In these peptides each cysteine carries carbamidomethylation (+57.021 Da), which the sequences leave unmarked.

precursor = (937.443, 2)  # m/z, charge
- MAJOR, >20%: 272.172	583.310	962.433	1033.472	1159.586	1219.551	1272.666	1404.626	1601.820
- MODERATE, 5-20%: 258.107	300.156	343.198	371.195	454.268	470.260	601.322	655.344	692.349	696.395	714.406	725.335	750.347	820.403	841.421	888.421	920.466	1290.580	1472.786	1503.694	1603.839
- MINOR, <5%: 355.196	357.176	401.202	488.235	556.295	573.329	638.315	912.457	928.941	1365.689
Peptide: ADALVNAWAPDQENFGR
Conf.: 99%
Mods: none
Formula: C82H120N24O27
Monoisotopic mass: 1872.8755 Da
Intensity explained: 42%
Bonds covered: 8 of 16
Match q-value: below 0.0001
Protein match: Imelysin-like domain-containing protein (MXAN_5025, Q1D2E3)
Location: 250-266
Species: Myxococcus xanthus
Fragment matches: b3 258.107; internal DAL 300.156; a4 343.198; b4 371.195; b5 470.260; b7-NH3 638.315; b7 655.344; y6 750.347; b8 841.421; b9 912.457; p-NH3++ 928.941; y8 962.433; y9 1033.472; y10 1219.551; y11 1290.580; y12 1404.626; y13 1503.694

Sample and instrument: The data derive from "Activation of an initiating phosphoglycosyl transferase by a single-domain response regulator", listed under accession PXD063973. Sample species: Myxococcus xanthus DK 1622. Proteolysis was carried out with trypsin. MS2 spectra: HCD, acquired on Orbitrap Exploris 480.